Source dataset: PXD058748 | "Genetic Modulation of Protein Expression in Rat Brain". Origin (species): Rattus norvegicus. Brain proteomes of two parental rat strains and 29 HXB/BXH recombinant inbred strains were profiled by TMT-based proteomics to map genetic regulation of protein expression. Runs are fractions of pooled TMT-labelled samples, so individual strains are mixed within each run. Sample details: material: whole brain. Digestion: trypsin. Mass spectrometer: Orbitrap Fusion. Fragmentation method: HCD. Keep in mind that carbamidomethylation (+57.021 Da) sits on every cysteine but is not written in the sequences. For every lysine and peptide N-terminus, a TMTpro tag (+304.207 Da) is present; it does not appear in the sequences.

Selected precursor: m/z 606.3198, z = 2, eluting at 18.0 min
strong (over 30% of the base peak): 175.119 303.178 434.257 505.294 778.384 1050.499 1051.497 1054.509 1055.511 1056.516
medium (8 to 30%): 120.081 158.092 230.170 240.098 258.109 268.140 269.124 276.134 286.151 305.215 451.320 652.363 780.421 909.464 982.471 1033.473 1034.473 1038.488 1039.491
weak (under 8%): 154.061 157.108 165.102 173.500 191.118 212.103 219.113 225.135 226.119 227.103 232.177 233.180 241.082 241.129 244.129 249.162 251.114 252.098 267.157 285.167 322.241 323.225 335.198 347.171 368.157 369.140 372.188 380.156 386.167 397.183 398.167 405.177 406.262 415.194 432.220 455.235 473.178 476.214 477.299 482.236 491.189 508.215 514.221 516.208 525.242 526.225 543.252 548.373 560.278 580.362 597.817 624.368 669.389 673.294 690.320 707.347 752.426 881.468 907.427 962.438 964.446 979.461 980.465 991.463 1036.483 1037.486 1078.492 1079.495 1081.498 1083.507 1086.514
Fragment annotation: 175.119 -> y1+ | 303.178 -> y2+ | 432.220 -> y3+ | 560.278 -> y4+ | 707.347 -> y5+ | 778.384 -> y6+ | 434.257 -> b1+ | 505.294 -> b2+ | 652.363 -> b3+ | 780.421 -> b4+ | 909.464 -> b5+ | 157.108 -> y1-H2O+ | 158.092 -> y1-NH3+ | 285.167 -> y2-H2O+ | 286.151 -> y2-NH3+ | 415.194 -> y3-NH3+ | 543.252 -> y4-NH3+ | 690.320 -> y5-NH3+ | 406.262 -> a1+ | 477.299 -> a2+ | 624.368 -> a3+ | 752.426 -> a4+ | 881.468 -> a5+ | 347.171 -> AFQ internal | 368.157 -> QEQ-H2O internal | 386.167 -> QEQ internal | 405.177 -> FQE internal | 476.214 -> AFQE internal | 120.081 -> immonium F | 305.215 -> whole tag
Call: EAFQEQR
Posterior probability: 99%
Mods: only the fixed ones | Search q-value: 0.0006 | Observed mass: 1210.625 Da